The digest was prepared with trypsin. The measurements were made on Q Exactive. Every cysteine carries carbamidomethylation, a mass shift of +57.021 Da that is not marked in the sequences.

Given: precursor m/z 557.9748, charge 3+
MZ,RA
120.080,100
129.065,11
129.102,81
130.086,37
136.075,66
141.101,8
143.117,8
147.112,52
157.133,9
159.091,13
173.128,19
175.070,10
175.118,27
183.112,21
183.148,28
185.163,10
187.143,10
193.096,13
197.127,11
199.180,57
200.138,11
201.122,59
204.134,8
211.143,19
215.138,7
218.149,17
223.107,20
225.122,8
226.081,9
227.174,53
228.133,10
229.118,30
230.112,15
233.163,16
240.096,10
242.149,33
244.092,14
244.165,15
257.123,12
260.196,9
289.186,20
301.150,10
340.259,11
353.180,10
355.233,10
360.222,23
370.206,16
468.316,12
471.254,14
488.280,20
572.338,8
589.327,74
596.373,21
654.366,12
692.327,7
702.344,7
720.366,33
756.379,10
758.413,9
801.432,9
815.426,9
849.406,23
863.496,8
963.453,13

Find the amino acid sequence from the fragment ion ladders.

Neutral precursor mass: 1670.903 Da, from m/z 557.9748 at charge 3+.

Starting from water plus a proton (19.018), the y series reads from the C-terminus:
y1 147.112: +128.094 = K
y2 218.149: +71.037 = A
y3 289.186: +71.037 = A
y4 360.222: +71.036 = A
y5 488.280: +128.058 = Q
y6 589.327: +101.047 = T
y7 720.366: +131.039 = M
y8 849.406: +129.040 = E
y9 963.453: +114.047 = N
Whole peptide (MH+) minus the last y ion: 708.46 = an unresolved gap

Stepping through the b ions from the N-terminus, beginning from a proton (1.007):
b2 227.174: +226.167 = maybe L/I + L/I
b3 340.259: +113.085 = L/I
b4 468.316: +128.057 = Q
b5 596.373: +128.057 = Q

Joining the ladders at b 596.373 and y 963.453: 113.09 = L/I

That gives (226.167 Da)LQQLNEMTQAAAK; these steps do not settle the rest. Read L as L or I.

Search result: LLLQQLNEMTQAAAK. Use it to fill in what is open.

LL weighs 226.168, for the gap of 226.167.
Whole peptide: calculated 1670.903 Da, measured 1670.903.

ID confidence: 99%
Interpreted peaks:
147.112	y1
218.149	y2
289.186	y3
360.222	y4
488.280	y5
589.327	y6
720.366	y7
849.406	y8
963.453	y9
227.174	b2
340.259	b3
468.316	b4
596.373	b5
129.102	y1-18
130.086	y1-17
200.138	y2-18
201.122	y2-17
471.254	y5-17
199.180	a2
301.150	int(TQA)
355.233	int(LLQ)
370.206	int(LQQ)